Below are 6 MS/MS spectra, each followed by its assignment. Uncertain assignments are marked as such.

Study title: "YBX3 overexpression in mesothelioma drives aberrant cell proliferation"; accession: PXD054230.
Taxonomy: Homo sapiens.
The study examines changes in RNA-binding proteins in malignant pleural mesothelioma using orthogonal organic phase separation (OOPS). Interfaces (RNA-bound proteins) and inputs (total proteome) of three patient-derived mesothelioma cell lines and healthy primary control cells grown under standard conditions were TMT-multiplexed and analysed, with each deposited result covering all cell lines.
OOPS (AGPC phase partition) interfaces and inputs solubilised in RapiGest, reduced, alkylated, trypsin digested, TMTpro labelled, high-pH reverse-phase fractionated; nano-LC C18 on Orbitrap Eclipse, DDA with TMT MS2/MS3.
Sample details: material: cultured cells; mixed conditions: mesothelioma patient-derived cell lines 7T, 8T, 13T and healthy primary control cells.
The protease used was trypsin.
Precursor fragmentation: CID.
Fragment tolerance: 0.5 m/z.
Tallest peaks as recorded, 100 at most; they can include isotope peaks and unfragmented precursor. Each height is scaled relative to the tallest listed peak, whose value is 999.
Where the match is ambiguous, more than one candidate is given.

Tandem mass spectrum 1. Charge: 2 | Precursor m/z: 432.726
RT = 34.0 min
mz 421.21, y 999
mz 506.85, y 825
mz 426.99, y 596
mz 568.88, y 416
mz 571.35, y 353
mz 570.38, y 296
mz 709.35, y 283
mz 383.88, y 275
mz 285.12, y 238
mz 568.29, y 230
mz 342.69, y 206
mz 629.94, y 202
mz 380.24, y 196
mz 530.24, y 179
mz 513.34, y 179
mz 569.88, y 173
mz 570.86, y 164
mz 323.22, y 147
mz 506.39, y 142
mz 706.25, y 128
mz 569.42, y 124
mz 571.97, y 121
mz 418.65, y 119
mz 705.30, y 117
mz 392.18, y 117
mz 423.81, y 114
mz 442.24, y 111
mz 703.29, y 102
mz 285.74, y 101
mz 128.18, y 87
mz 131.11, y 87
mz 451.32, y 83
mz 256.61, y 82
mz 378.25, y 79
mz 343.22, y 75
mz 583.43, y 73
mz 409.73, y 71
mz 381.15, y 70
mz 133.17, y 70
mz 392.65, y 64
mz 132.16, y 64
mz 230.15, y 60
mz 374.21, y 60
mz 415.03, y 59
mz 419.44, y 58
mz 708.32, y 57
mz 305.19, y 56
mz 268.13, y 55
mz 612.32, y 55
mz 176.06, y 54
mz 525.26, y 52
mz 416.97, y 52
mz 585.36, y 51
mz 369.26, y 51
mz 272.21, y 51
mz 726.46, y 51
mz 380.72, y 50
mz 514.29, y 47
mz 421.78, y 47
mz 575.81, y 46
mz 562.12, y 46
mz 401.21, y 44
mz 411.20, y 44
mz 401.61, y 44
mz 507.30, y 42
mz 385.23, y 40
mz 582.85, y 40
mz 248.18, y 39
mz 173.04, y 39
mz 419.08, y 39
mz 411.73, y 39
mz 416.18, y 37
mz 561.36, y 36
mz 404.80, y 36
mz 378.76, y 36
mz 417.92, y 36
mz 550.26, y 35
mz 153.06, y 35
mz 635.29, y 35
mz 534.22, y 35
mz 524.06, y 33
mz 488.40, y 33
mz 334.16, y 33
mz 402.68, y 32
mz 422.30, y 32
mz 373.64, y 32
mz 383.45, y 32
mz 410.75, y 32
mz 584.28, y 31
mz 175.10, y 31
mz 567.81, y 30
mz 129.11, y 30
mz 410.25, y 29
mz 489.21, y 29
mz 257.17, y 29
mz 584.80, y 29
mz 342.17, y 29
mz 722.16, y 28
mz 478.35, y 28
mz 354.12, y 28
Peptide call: not identified

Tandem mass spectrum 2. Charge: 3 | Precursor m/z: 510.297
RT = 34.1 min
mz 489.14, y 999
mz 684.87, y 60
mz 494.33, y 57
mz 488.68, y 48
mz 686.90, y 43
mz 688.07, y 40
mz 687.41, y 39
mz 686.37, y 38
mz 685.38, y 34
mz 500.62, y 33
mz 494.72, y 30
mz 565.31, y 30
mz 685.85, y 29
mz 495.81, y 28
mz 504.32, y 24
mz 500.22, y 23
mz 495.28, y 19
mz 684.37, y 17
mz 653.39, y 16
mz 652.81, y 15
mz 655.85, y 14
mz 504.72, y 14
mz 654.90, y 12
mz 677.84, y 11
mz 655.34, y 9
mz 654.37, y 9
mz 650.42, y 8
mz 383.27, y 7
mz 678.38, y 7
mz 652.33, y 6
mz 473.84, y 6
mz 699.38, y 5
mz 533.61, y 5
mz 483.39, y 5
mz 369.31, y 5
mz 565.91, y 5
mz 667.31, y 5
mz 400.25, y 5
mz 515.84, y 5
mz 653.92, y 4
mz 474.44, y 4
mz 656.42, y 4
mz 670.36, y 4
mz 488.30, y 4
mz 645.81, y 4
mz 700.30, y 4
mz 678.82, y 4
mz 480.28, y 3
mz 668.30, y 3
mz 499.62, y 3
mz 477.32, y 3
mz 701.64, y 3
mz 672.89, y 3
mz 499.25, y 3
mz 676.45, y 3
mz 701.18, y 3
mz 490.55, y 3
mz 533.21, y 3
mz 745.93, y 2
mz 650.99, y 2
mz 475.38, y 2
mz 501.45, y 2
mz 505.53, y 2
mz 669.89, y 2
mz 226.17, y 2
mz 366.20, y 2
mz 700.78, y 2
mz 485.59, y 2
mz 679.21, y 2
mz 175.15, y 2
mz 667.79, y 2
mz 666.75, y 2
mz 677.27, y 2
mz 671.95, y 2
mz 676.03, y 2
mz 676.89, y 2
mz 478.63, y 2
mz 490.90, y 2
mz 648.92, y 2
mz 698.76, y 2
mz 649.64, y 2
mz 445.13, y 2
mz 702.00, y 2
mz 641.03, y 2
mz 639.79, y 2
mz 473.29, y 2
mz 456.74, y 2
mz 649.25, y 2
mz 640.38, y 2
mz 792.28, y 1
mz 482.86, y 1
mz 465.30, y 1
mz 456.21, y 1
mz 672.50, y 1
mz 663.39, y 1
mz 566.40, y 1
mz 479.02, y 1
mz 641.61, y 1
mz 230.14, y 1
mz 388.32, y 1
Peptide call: unassigned

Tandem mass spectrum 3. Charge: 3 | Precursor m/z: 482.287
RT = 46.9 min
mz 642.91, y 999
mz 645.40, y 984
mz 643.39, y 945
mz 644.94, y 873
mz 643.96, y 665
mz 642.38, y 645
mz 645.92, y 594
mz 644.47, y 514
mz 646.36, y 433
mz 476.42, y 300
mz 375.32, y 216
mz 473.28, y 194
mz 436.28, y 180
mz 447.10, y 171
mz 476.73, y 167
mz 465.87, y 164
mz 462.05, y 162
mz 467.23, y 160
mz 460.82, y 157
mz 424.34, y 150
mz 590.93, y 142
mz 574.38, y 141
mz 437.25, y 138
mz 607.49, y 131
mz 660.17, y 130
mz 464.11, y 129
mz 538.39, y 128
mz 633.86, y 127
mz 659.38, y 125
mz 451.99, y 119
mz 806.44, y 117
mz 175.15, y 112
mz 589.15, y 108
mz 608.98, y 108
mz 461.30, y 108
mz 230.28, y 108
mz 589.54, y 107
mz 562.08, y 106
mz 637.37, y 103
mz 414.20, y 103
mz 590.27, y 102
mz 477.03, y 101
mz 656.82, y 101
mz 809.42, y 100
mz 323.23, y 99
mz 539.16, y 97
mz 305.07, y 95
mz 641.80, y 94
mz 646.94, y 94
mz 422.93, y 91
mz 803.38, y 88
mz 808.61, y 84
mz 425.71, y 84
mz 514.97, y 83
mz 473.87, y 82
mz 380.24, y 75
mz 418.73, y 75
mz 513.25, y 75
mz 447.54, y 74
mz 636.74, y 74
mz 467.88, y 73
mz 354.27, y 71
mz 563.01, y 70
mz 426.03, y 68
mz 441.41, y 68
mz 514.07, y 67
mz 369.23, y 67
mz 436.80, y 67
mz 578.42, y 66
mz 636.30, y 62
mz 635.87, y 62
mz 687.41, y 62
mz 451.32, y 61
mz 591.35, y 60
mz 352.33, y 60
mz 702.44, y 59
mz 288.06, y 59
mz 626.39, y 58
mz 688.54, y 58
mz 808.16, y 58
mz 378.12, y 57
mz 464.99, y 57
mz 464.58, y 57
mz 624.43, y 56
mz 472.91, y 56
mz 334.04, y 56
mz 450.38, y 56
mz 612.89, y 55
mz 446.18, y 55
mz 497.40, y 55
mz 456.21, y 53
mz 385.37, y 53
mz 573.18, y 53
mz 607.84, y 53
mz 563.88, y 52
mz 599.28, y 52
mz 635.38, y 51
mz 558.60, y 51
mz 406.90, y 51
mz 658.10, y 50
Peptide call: unidentified

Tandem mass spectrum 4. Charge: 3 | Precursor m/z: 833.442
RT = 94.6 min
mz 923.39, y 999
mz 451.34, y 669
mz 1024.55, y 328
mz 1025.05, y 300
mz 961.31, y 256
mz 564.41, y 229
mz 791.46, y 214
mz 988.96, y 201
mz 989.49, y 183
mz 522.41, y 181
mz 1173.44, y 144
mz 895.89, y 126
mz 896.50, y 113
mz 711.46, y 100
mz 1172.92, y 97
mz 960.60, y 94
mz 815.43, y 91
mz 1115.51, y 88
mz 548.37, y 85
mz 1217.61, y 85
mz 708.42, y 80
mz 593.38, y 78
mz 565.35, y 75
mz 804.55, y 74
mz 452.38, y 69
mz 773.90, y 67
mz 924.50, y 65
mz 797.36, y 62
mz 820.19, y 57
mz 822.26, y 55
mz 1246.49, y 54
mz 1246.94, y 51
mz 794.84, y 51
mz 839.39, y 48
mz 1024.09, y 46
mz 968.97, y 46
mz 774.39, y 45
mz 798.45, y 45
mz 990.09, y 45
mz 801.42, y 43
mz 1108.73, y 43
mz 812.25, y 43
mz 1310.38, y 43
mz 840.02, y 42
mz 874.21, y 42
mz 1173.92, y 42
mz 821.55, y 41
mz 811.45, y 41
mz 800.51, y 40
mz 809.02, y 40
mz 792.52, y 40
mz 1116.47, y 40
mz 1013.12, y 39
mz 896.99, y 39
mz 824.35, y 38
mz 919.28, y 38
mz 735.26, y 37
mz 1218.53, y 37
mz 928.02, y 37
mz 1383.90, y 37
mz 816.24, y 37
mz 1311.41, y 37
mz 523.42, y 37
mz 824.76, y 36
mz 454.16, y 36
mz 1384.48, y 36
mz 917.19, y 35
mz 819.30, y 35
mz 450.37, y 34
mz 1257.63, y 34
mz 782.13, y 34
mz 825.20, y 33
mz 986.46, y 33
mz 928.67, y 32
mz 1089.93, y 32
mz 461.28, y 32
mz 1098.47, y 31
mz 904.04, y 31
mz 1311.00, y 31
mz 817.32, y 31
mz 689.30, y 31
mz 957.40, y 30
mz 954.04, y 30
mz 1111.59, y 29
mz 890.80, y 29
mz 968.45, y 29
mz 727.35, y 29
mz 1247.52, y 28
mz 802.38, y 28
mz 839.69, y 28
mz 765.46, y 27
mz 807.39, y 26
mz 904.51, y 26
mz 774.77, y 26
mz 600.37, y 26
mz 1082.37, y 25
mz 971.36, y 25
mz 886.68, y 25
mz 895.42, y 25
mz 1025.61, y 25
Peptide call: no peptide assigned

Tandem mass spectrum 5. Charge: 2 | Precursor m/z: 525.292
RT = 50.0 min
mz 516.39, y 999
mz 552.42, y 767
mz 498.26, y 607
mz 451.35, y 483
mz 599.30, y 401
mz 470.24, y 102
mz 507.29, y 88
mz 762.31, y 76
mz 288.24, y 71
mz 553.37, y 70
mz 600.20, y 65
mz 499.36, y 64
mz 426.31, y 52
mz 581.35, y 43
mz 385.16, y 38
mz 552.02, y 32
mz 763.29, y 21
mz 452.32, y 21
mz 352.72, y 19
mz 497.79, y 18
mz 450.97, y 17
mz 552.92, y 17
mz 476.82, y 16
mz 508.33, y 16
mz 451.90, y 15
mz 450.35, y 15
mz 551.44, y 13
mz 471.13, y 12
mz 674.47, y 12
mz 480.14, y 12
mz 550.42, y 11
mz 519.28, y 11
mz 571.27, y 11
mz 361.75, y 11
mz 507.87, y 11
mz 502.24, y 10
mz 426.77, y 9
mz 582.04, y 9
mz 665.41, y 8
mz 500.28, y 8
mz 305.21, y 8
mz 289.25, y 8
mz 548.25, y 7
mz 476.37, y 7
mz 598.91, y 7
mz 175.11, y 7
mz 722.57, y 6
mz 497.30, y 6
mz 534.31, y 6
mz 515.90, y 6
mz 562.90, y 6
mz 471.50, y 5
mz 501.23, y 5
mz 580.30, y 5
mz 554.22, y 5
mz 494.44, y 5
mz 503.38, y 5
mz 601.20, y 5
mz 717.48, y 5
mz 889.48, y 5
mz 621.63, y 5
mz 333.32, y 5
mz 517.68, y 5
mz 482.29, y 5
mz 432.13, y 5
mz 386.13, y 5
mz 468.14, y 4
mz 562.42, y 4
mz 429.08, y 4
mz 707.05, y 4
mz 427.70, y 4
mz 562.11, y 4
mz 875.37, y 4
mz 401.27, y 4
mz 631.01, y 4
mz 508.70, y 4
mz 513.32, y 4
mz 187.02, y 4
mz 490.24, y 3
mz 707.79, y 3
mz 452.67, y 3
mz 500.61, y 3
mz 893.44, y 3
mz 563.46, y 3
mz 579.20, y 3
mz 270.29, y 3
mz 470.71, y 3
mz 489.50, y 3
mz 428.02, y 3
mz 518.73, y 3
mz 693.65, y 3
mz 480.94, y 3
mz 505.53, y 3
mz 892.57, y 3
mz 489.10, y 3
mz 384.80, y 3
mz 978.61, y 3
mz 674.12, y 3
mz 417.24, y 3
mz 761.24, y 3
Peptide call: (ac)-STGPDVK(tmtpro) [35%]
Assigned peaks: 451.35 [y1+]; 762.31 [y4+]; 288.24 [b3+]; 385.16 [b4+]; 599.30 [b6+]; 581.35 [b6-H2O+]; 516.39 [parent-H2O++]; 386.13 [b4+ 13C]; 600.20 [b6+ 13C]; 763.29 [y4+ 13C]

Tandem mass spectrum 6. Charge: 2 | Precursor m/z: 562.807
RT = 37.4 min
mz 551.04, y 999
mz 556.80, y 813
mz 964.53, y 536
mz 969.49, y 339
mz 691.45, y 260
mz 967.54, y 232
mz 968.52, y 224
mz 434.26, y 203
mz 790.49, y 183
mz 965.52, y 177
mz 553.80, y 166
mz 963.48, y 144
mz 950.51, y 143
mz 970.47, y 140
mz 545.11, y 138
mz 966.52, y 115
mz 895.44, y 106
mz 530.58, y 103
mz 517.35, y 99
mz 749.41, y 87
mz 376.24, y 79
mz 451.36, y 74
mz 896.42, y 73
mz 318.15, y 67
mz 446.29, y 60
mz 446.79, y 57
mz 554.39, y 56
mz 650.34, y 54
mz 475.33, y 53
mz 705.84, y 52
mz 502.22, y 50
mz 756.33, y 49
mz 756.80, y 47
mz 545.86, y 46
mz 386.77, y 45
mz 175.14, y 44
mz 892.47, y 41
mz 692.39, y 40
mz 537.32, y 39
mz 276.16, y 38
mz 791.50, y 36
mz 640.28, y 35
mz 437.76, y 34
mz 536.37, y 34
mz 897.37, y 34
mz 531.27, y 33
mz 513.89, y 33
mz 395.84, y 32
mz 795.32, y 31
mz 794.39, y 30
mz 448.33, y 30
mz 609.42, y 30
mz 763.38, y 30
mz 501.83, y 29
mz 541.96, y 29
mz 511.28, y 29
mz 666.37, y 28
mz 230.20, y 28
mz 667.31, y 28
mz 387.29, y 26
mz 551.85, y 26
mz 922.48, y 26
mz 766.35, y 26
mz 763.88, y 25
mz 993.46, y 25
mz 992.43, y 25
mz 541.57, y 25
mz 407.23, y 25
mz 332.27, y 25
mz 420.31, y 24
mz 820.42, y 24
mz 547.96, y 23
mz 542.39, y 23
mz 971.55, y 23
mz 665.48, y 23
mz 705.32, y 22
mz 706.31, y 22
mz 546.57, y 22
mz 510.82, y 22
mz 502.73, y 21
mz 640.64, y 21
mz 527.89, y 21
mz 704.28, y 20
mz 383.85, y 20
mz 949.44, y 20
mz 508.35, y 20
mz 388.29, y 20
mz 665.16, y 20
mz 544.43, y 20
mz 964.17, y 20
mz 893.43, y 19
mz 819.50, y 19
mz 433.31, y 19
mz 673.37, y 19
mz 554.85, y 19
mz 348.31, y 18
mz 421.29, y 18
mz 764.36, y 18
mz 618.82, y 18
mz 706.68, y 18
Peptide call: (tmtpro)-AVSEVC(cam)R [60%]
Assigned peaks: 175.14 [y1+]; 434.26 [y3+]; 650.34 [y5+]; 749.41 [y6+]; 376.24 [b1+]; 475.33 [b2+]; 691.45 [b4+]; 790.49 [b5+]; 950.51 [b6+]; 318.15 [y2-NH3+]; 673.37 [b4-H2O+]; 348.31 [a1+]; 553.80 [parent-H2O++]; 692.39 [b4+ 13C]; 791.50 [b5+ 13C]